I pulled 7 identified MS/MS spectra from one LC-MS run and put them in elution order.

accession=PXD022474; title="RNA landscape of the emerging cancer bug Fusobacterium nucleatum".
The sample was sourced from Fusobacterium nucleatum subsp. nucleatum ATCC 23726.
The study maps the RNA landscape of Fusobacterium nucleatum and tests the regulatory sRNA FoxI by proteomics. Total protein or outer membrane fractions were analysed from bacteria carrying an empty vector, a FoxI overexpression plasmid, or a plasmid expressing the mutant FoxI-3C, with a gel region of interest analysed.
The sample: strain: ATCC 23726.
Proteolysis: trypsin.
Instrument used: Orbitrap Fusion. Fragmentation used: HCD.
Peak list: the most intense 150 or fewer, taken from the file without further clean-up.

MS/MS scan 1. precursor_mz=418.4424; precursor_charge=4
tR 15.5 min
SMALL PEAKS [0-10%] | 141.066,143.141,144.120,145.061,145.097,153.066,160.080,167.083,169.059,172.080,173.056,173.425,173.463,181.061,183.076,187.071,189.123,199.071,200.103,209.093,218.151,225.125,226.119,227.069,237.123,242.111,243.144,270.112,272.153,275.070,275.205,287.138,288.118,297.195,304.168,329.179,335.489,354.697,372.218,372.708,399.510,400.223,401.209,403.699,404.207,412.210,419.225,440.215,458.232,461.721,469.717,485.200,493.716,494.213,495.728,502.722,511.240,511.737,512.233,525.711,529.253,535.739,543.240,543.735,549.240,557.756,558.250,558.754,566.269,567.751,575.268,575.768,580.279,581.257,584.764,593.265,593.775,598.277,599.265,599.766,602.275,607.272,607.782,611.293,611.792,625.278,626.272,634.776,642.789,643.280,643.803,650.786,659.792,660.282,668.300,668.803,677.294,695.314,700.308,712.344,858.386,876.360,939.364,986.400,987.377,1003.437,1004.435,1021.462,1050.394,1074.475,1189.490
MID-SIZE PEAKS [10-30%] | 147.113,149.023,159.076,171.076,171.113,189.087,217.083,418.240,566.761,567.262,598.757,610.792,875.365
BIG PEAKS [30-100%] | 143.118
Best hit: GLTDAQM[Oxidation]DDRM[Dioxidation]NKK
Conf.: 85%
Could also be: nothing close
Modifications: oxidation on M7 and dioxidation on M11
Calculated mass: 1669.7400 Da
Precursor error: +0.3 ppm
Protein: Acetate kinase (ackA, Q8RED7)
Order not shown by the fragments: G1-L2, R10-N12
Assignments: 143.118 -> a2, 144.120 -> a2 M+1, 147.113 -> y1, 171.113 -> b2, 275.205 -> y2, 288.118 -> int TDA, 354.697 -> y5^2, 372.218 -> y3-17, 403.699 -> y6-17^2, 412.210 -> y6^2, 440.215 -> b5-18, 458.232 -> b5, 469.717 -> y7^2, 511.240 -> y8-64^2, 511.737 -> y8-64^2 M+1, 543.240 -> y8^2, 575.268 -> y9-64^2, 575.768 -> y9-64^2 M+1, 598.757 -> y9-17^2, 599.265 -> y9-17^2 M+1, 599.766 -> y9-17^2 M+2, 607.272 -> y9^2, 610.792 -> y10-64^2, 611.293 -> y10-64^2 M+1, 611.792 -> y10-64^2 M+2, 642.789 -> y10^2, 668.300 -> y11-64^2, 668.803 -> y11-64^2 M+1, 700.308 -> y11^2

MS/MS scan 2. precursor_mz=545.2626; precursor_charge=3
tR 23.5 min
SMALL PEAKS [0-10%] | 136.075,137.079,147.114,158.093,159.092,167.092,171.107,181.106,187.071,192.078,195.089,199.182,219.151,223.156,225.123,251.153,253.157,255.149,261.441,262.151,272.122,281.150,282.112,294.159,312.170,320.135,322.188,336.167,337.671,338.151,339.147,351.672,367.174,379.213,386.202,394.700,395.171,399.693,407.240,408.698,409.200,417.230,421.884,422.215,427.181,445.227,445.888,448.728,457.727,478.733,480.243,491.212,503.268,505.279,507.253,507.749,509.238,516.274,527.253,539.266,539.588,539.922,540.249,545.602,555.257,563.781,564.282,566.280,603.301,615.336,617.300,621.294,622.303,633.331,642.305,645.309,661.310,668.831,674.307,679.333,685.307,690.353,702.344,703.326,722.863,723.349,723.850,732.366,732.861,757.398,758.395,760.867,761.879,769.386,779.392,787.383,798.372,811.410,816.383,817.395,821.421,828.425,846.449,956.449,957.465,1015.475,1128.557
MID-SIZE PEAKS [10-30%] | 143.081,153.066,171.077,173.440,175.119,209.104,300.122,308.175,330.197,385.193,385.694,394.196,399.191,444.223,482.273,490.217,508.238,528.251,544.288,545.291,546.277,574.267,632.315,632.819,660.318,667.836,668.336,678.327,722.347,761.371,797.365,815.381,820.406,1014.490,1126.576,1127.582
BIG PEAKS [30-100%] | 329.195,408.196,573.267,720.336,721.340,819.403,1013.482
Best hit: [Acetyl]-AGEAHLGHVFEDGPR
Conf.: 85%
Could also be: nothing close
Modifications: acetylation on the N-terminus
Calculated mass: 1632.7645 Da
Precursor error: +0.9 ppm
Protein: Multifunctional fusion protein (msrB, D5RDT2)
Order not shown by the fragments: G13-P14
Assignments: 143.081 -> a2, 153.066 -> b2-18, 158.093 -> y1-17, 167.092 -> int GH-28, 171.077 -> b2, 175.119 -> y1, 187.071 -> int GE, 195.089 -> int GH, 209.104 -> int AH, 223.156 -> int HL-28, 251.153 -> int HL, 255.149 -> y2-17, 272.122 -> a3, 282.112 -> b3-18, 294.159 -> int GHV, 300.122 -> b3, 308.175 -> int HLG, 312.170 -> y3-17, 322.188 -> int AHL, 329.195 -> y3, 330.197 -> y3 M+1, 351.672 -> y6-18^2, 379.213 -> int AHLG, 395.171 -> int GEAH, 399.191 -> b8-18^2, 399.693 -> b8-18^2 M+1, 407.240 -> int LGHV, 408.196 -> b8^2, 408.698 -> b8^2 M+1, 409.200 -> b8^2 M+2, 444.223 -> y4, 445.227 -> y4 M+1, 448.728 -> b9-18^2, 457.727 -> b9^2, 478.733 -> y8^2, 491.212 -> int VFED, 507.253 -> y9^2, 539.266 -> precursor-18^3, 539.588 -> precursor-17^3, 539.922 -> precursor-17^3 M+1, 555.257 -> y5-18, 563.781 -> y10^2, 564.282 -> y10^2 M+1, 573.267 -> y5, 574.267 -> y5 M+1, 603.301 -> b6-18, 621.294 -> b6, 622.303 -> b6 M+1, 632.315 -> y11^2, 632.819 -> y11^2 M+1, 660.318 -> b7-18, 667.836 -> y12^2, 668.336 -> y12^2 M+1, 678.327 -> b7, 679.333 -> b7 M+1, 720.336 -> y6, 721.340 -> y6 M+1, 722.347 -> y6 M+2, 723.349 -> y6 M+3, 732.366 -> y13^2, 732.861 -> y13^2 M+1, 760.867 -> y14^2, 761.371 -> y14^2 M+1, 761.879 -> y14^2 M+2, 787.383 -> a8, 797.365 -> b8-18, 798.372 -> b8-18 M+1, 815.381 -> b8, 816.383 -> b8 M+1, 817.395 -> precursor^2, 819.403 -> y7, 820.406 -> y7 M+1, 956.449 -> y8, 1013.482 -> y9, 1014.490 -> y9 M+1, 1126.576 -> y10, 1127.582 -> y10 M+1

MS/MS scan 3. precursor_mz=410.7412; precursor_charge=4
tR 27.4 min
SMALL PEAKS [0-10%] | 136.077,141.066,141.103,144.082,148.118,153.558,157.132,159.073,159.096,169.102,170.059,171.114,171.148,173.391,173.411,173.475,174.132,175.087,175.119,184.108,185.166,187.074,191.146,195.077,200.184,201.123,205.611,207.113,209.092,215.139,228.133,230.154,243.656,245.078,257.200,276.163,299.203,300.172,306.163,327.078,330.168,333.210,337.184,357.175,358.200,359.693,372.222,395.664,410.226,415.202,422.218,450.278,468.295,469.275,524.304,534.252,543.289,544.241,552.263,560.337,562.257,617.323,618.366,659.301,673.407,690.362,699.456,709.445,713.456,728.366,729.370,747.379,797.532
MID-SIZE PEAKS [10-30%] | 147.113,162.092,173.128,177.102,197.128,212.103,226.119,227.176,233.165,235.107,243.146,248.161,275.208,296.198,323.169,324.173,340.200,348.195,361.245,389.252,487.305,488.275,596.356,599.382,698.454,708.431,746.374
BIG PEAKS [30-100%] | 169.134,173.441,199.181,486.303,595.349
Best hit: [Acetyl]-FKDEIAPVVIPNKK
Conf.: 85%
Could also be: nothing close
Modifications: acetylation on the N-terminus
Calculated mass: 1638.9345 Da
Precursor error: +0.7 ppm
Protein: Acetyl-CoA C-acetyltransferase (atoB, D5RE94)
Order not shown by the fragments: F1-E4, I5-A6
Assignments: 147.113 -> y1, 148.118 -> y1 M+1, 162.092 -> a1, 243.656 -> y4^2, 257.200 -> y2-18, 275.208 -> y2, 296.198 -> int PVV, 300.172 -> b2-18, 340.200 -> int PNK, 372.222 -> y3-17, 389.252 -> y3, 415.202 -> b3-18, 422.218 -> b7^2, 468.295 -> y4-18, 469.275 -> y4-17, 486.303 -> y4, 487.305 -> y4 M+1, 544.241 -> b4-18, 562.257 -> b4, 599.382 -> y5, 698.454 -> y6, 699.456 -> y6 M+1, 728.366 -> b6-18, 729.370 -> b6-18 M+1, 746.374 -> b6, 747.379 -> b6 M+1, 797.532 -> y7

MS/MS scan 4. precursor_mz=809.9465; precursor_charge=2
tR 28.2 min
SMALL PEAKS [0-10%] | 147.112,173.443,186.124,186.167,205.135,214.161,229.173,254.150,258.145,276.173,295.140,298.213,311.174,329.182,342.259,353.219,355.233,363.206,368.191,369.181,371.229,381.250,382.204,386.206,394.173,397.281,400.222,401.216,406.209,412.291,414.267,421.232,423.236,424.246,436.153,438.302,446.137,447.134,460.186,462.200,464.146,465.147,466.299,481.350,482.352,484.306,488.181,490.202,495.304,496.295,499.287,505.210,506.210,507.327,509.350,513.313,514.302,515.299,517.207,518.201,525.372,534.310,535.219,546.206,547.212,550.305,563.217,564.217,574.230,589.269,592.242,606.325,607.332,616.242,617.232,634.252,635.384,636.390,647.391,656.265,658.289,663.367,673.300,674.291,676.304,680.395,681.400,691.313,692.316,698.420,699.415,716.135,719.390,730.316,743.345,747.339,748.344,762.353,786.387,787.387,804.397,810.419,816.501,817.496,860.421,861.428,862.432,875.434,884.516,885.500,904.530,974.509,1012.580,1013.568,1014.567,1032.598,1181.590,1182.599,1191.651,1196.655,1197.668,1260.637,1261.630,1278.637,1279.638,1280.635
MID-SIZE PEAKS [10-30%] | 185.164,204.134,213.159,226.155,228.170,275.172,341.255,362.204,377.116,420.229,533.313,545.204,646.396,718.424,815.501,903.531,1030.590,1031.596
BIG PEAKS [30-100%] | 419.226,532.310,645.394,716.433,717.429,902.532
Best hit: LVKPC[Trioxidation]QSVAILGSAGK
Conf.: 90%
Could also be: nothing close
Modifications: trioxidation on C5
Calculated mass: 1617.8760 Da
Precursor error: +1.5 ppm
Protein: L-erythro-3,5-diaminohexanoate dehydrogenase (kdd, Q8RHX3)
Order not shown by the fragments: L1-V2
Assignments: 147.112 -> y1, 185.164 -> a2, 186.124 -> y2-18, 186.167 -> a2 M+1, 204.134 -> y2, 205.135 -> y2 M+1, 213.159 -> b2, 214.161 -> b2 M+1, 226.155 -> int KP, 228.170 -> int VK, 229.173 -> int VK M+1, 258.145 -> y3-17, 275.172 -> y3, 276.173 -> y3 M+1, 298.213 -> int AIL, 329.182 -> int LGSA, 341.255 -> b3, 342.259 -> b3 M+1, 355.233 -> int AILG, 362.204 -> y4, 363.206 -> y4 M+1, 371.229 -> int SVAI, 377.116 -> int PC[Trioxidation]Q, 386.206 -> int QSVA, 397.281 -> int VAIL, 401.216 -> y5-18, 419.226 -> y5, 420.229 -> y5 M+1, 421.232 -> y5 M+2, 464.146 -> int PC[Trioxidation]QS, 465.147 -> int PC[Trioxidation]QS M+1, 505.210 -> int KPC[Trioxidation]Q, 506.210 -> int KPC[Trioxidation]Q M+1, 514.302 -> y6-18, 532.310 -> y6, 533.313 -> y6 M+1, 563.217 -> int PC[Trioxidation]QSV, 564.217 -> int PC[Trioxidation]QSV M+1, 634.252 -> int PC[Trioxidation]QSVA, 645.394 -> y7, 646.396 -> y7 M+1, 698.420 -> y8-18, 716.433 -> y8, 786.387 -> b7-18, 787.387 -> b7-18 M+1, 804.397 -> b7, 815.501 -> y9, 816.501 -> y9 M+1, 884.516 -> y10-18, 885.500 -> y10-17, 902.532 -> y10, 903.531 -> y10 M+1, 904.530 -> y10 M+2, 974.509 -> b9, 1012.580 -> y11-18, 1013.568 -> y11-17, 1014.567 -> y11-17 M+1, 1030.590 -> y11, 1031.596 -> y11 M+1, 1032.598 -> y11 M+2, 1181.590 -> y12, 1182.599 -> y12 M+1, 1260.637 -> y13-18, 1261.630 -> y13-18 M+1, 1278.637 -> y13, 1279.638 -> y13 M+1, 1280.635 -> y13 M+2

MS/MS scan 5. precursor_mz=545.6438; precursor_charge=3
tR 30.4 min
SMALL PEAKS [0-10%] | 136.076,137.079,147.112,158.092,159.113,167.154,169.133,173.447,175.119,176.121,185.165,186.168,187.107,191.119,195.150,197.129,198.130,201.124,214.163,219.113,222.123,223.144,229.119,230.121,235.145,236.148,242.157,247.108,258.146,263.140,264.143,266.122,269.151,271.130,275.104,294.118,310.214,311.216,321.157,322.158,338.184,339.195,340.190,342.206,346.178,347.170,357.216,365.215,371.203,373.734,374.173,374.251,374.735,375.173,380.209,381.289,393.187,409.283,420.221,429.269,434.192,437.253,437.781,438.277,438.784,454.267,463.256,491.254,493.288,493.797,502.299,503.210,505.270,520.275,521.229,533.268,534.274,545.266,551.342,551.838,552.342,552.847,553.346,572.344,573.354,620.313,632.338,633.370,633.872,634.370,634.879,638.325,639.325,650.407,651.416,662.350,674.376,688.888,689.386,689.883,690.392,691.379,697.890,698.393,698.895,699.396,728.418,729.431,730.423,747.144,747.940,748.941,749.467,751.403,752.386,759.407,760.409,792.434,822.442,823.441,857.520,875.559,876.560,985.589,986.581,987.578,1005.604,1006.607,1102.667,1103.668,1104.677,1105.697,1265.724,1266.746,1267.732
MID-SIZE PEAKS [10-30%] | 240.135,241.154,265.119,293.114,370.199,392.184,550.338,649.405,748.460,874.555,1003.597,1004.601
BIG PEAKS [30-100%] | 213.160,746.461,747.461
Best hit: [Acetyl]-VVEYVEKPVIVYR
Conf.: 85%
Could also be: nothing close
Modifications: acetylation on the N-terminus
Calculated mass: 1633.9079 Da
Precursor error: +1.0 ppm
Protein: Major outer membrane protein (HMPREF0397_1003, D5RCR8)
Order not shown by the fragments: V1-V2
Assignments: 136.076 -> imm(Y), 137.079 -> imm(Y) M+1, 158.092 -> y1-17, 169.133 -> int PV-28, 175.119 -> y1, 176.121 -> y1 M+1, 197.129 -> int PV, 198.130 -> int PV M+1, 201.124 -> int VE-28, 213.160 -> a2, 214.163 -> a2 M+1, 223.144 -> b2-18, 229.119 -> int VE, 230.121 -> int VE M+1, 235.145 -> int YV-28, 236.148 -> int YV-28 M+1, 240.135 -> int EK-18, 241.154 -> b2, 242.157 -> b2 M+1, 258.146 -> int EK, 263.140 -> int YV, 264.143 -> int YV M+1, 265.119 -> int EY-28, 266.122 -> int EY-28 M+1, 275.104 -> int EY-18, 293.114 -> int EY, 294.118 -> int EY M+1, 310.214 -> int PVI, 311.216 -> int PVI M+1, 321.157 -> y2-17, 322.158 -> y2-17 M+1, 338.184 -> y2, 342.206 -> a3, 357.216 -> int VEK, 370.199 -> b3, 371.203 -> b3 M+1, 373.734 -> y6^2, 374.173 -> int VEY-18, 375.173 -> int VEY-18 M+1, 392.184 -> int VEY, 393.187 -> int VEY M+1, 409.283 -> int PVIV, 429.269 -> y7-17^2, 437.253 -> y3, 437.781 -> y7^2, 454.267 -> int VEKP, 491.254 -> int VEYV, 502.299 -> y8^2, 505.270 -> a4, 521.229 -> int EYVE, 533.268 -> b4, 534.274 -> b4 M+1, 550.338 -> y4, 551.342 -> y4 M+1, 552.342 -> y4 M+2, 553.346 -> y4 M+3, 572.344 -> int PVIVY, 632.338 -> b5, 633.370 -> y10^2, 633.872 -> y10^2 M+1, 634.370 -> y10^2 M+2, 649.405 -> y5, 650.407 -> y5 M+1, 651.416 -> y5 M+2, 688.888 -> y11-18^2, 689.386 -> y11-18^2 M+1, 689.883 -> y11-18^2 M+2, 697.890 -> y11^2, 698.393 -> y11^2 M+1, 698.895 -> y11^2 M+2, 699.396 -> y11^2 M+3, 729.431 -> y6-17, 746.461 -> y6, 747.461 -> y6 M+1, 748.460 -> y6 M+2, 749.467 -> y6 M+3, 857.520 -> y7-17, 874.555 -> y7, 875.559 -> y7 M+1, 876.560 -> y7 M+2, 985.589 -> y8-18, 1003.597 -> y8, 1004.601 -> y8 M+1, 1005.604 -> y8 M+2, 1006.607 -> y8 M+3, 1102.667 -> y9, 1103.668 -> y9 M+1, 1104.677 -> y9 M+2, 1265.724 -> y10

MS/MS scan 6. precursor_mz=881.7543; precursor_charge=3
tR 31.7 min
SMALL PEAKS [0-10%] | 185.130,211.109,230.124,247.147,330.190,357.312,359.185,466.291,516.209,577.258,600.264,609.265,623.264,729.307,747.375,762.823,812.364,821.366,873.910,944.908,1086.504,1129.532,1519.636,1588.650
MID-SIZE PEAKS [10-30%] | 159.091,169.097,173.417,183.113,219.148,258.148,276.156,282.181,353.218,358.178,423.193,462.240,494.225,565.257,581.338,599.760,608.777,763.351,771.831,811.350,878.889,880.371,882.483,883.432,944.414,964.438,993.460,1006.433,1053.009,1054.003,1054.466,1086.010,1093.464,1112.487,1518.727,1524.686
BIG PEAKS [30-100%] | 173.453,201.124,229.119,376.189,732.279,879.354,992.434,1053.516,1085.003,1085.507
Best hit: EVFVPALALN[Deamidated]GYKQDADSTEAM[Oxidation]EK
Conf.: 85%
Could also be: EVFVPALALNGYKQ[Deamidated]DADSTEAM[Oxidation]EK [5%]
Modifications: deamidation on N10 and oxidation on M22
Calculated mass: 2642.2422 Da
Precursor error: -0.4 ppm
Protein: ABC transporter, solute-binding protein (potD, D5RAM6)
Order not shown by the fragments: E1-V2, P5-L7, A8-N10, G11-D17, S18-T19, E23-K24
Assignments, assuming the first: 201.124 -> a2, 211.109 -> b2-18, 229.119 -> b2, 230.124 -> b2 M+1, 258.148 -> y2-18, 276.156 -> y2, 282.181 -> int PAL, 353.218 -> int PALA, 358.178 -> b3-18, 359.185 -> b3-18 M+1, 376.189 -> b3, 423.193 -> y3, 494.225 -> y4, 623.264 -> y5, 811.350 -> y7, 944.414 -> y17^2, 944.908 -> y17^2 M+1, 992.434 -> y18-17^2, 1053.009 -> y20-64^2, 1053.516 -> y20-64^2 M+1, 1085.003 -> y20^2, 1085.507 -> y20^2 M+1, 1086.010 -> y20^2 M+2, 1086.504 -> y20^2 M+3, 1524.686 -> y14-64, 1588.650 -> y14

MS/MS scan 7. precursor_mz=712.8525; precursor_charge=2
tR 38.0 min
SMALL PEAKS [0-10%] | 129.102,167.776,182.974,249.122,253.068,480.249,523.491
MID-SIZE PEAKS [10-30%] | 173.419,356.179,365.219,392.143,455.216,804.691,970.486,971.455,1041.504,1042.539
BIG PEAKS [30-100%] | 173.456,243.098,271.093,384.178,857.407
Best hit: [Delta:H(2)C(2)]-EDLALTFEDFAK
Conf.: 90%
Could also be: nothing close
Modifications: an acetaldehyde adduct on the N-terminus
Calculated mass: 1423.6871 Da
Precursor error: +2.3 ppm
Protein: ABC transporter, solute-binding protein (HMPREF0397_0121, D5RA86)
Order not shown by the fragments: E1-D2, T6-E8, F10-K12
Assignments: 129.102 -> y1-18, 243.098 -> a2, 249.122 -> int TF, 271.093 -> b2, 356.179 -> a3, 365.219 -> y3, 384.178 -> b3, 392.143 -> int FED, 455.216 -> b4, 480.249 -> y4, 857.407 -> y7, 970.486 -> y8